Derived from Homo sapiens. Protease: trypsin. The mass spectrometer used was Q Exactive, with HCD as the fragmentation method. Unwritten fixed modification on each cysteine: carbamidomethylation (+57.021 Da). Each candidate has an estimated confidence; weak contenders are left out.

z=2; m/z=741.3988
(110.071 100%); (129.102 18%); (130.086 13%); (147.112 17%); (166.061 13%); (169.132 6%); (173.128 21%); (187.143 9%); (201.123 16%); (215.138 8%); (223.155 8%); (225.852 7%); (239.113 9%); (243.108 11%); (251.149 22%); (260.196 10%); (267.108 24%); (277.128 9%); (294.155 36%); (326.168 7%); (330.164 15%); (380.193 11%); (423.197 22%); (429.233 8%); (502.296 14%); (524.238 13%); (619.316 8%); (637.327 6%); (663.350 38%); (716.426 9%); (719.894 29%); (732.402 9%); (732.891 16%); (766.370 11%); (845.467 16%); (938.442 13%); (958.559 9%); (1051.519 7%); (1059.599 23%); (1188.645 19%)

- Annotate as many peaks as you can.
  110.071 -> imm. H, 129.102 -> a1, 130.086 -> y1-NH3, 147.112 -> y1, 187.143 -> int TI-CO, 215.138 -> int TI, 239.113 -> int HE-CO, 243.108 -> int NQ, 260.196 -> y2, 267.108 -> int HE, 294.155 -> b2, 423.197 -> b3, 502.296 -> y4, 619.316 -> b5-H2O, 637.327 -> b5, 663.350 -> y11 2+, 716.426 -> y6, 732.891 -> precursor-NH3 2+, 766.370 -> b6, 845.467 -> y7, 958.559 -> y8, 1059.599 -> y9, 1188.645 -> y10

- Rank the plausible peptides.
  [Carbamyl]-IHETIETINQLK - 0.90